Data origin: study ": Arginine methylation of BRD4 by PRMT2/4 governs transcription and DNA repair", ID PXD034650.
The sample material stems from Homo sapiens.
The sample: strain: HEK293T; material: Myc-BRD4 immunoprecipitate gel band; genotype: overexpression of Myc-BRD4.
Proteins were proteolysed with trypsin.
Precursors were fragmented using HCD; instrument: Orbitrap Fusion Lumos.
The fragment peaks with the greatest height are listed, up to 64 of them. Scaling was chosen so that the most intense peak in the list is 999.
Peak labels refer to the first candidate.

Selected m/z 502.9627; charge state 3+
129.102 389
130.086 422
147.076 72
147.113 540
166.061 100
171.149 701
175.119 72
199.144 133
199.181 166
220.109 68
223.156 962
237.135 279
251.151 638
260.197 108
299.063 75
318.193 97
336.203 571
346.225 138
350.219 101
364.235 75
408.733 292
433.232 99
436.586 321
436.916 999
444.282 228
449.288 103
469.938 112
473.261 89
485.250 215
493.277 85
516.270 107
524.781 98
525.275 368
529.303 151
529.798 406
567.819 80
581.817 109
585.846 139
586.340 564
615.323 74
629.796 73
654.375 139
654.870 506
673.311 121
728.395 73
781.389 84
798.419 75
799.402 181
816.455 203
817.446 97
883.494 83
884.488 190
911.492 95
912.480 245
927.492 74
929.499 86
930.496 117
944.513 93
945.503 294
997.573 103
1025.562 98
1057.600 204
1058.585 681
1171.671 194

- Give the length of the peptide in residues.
  It has 13 residues.

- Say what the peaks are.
  y1-H2O (129.10), y1-NH3 (130.09), y1 (147.11), a2 (171.15), b2 (199.14), internal-HI-CO (223.16), internal-VH (237.14), internal-HI (251.15), y2 (260.20), b3-H2O (318.19), b3 (336.20), internal-VHI (350.22), internal-HII (364.24), y7++ (408.73), y11+++ (436.92), y4 (444.28), b4 (449.29), y12+++ (469.94), internal-HIIQ[Deamidated] (493.28), y9++ (529.80), y10++ (586.34), y11++ (654.87), y7 (816.46), y8-H2O (927.49), y8 (945.50), y9 (1058.59), y10 (1171.67)

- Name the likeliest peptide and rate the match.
  VVHIIQ[Deamidated]SREPSLK [almost certain]